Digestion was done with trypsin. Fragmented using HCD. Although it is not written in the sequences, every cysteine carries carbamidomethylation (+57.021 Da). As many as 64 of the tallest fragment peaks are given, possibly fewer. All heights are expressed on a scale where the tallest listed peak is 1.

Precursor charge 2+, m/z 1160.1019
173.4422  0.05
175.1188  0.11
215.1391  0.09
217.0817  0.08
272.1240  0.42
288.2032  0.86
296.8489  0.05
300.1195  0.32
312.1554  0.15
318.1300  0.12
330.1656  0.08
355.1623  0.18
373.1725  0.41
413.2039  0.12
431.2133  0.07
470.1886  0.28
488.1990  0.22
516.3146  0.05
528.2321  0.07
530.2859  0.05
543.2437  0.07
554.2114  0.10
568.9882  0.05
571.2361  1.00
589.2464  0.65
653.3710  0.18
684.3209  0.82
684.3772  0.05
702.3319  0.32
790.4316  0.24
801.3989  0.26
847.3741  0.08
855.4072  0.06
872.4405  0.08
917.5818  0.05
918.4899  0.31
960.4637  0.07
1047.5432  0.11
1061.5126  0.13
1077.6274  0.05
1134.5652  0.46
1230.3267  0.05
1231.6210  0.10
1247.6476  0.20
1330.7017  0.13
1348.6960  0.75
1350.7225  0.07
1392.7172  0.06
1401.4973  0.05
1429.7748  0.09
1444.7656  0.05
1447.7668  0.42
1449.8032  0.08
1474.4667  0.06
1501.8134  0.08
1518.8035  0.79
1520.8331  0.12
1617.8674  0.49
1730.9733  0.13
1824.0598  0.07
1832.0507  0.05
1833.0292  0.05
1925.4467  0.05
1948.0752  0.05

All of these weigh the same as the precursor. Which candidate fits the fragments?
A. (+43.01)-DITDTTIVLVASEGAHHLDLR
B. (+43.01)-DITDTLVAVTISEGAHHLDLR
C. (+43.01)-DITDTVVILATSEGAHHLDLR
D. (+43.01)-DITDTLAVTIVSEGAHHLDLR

Candidate B, (+43.01)-DITDTLVAVTISEGAHHLDLR.

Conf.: almost certain, 99%
Identified fragments:
mz,ion
175.1188,y1
288.2032,y2
516.3146,y4
653.3710,y5
790.4316,y6
918.4899,y8
1134.5652,y10
1247.6476,y11
1348.6960,y12
1447.7668,y13
1518.8035,y14
1617.8674,y15
272.1240,b2
373.1725,b3
488.1990,b4
589.2464,b5
702.3319,b6
801.3989,b7
872.4405,b8
355.1623,b3-H2O
470.1886,b4-H2O
571.2361,b5-H2O
684.3209,b6-H2O
215.1391,internal-IT
217.0817,internal-TD
300.1195,internal-TDT-H2O
312.1554,internal-ITD-H2O
318.1300,internal-TDT
330.1656,internal-ITD
431.2133,internal-ITDT